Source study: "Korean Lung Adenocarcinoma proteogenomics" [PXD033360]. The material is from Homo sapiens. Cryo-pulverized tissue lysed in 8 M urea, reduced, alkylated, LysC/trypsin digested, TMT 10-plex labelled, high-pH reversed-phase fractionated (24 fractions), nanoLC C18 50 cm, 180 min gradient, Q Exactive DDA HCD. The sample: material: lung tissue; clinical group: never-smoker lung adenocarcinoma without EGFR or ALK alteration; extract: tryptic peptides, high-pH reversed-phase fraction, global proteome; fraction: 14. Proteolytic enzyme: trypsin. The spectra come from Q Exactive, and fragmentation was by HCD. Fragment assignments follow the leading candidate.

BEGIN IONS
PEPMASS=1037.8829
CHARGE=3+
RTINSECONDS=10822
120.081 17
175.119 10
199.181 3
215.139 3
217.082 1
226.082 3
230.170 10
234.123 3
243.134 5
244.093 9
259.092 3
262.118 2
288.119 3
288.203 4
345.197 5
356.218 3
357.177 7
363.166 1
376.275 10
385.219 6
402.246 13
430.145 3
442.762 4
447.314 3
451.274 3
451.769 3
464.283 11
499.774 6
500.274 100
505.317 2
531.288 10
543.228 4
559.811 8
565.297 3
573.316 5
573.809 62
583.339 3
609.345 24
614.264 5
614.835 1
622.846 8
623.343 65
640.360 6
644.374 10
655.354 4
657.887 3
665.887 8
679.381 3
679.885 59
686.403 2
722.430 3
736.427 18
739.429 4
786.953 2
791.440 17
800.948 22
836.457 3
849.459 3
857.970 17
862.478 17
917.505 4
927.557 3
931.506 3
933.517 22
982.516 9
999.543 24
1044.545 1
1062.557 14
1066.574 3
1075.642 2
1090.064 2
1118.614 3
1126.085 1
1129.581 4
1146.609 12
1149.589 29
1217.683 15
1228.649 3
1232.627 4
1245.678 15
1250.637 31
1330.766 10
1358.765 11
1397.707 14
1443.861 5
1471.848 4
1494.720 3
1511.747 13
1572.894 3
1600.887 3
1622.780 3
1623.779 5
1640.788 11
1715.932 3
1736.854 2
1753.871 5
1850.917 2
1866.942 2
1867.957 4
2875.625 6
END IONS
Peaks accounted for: 175.12 (y1), 288.20 (y2), 402.25 (y3), 531.29 (y4), 644.37 (y5), 791.44 (y6), 862.48 (y7), 933.52 (y8), 1062.56 (y9), 1149.59 (y10), 1250.64 (y11), 1397.71 (y12), 1511.75 (y13), 1640.79 (y14), 1753.87 (y15), 1866.94 (y16), 345.20 (b1), 442.76 (b6(2+)), 999.54 (b7), 500.27 (b7(2+)), 1146.61 (b8), 573.81 (b8(2+)), 1245.68 (b9), 623.34 (b9(2+)), 1358.77 (b10), 679.89 (b10(2+)), 1471.85 (b11), 736.43 (b11(2+)), 1600.89 (b12), 800.95 (b12(2+)), 857.97 (b13(2+)), 931.51 (b14(2+)), 1090.06 (b17(2+)), 385.22 (y3-NH3), 1044.55 (y9-H2O), 1232.63 (y11-H2O), 1494.72 (y13-NH3), 1622.78 (y14-H2O), 1736.85 (y15-NH3), 583.34 (b3-NH3), 640.36 (b4-NH3), 739.43 (b5-NH3), 982.52 (b7-NH3), 1129.58 (b8-NH3), 565.30 (b8-NH3(2+)), 1228.65 (b9-NH3), 614.84 (b9-NH3(2+)), 849.46 (b13-NH3(2+)), 1118.61 (a8), 1217.68 (a9), 1330.77 (a10), 1572.89 (a12), 215.14 (LE-CO internal), 217.08 (SE internal), 234.12 (NF-CO internal), 243.13 (LE internal), 244.09 (QD internal), 262.12 (NF internal), 288.12 (SEA internal), 356.22 (LLE internal), 357.18 (LEN internal), 363.17 (NFT internal), 120.08 (imm. F), 230.17 (intact tag), 1867.96 (y16 iso1)
Sequence: [+229.1629]-DRVGVQDFVLLENFTSEAAFIENLR
Confidence in the match: firm
Modifications: a TMT 6/10/11-plex tag on the N-terminus; Mass error: +0.9 ppm; Matched intensity: 83%; Backbone bonds with an ion: 20 of 24; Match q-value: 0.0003; Source protein: Unconventional myosin-Ic (MYO1C, O00159); Location: 44-68; Species: Homo sapiens; Observed mass: 3110.627 Da; Order taken from the database: R2-Q6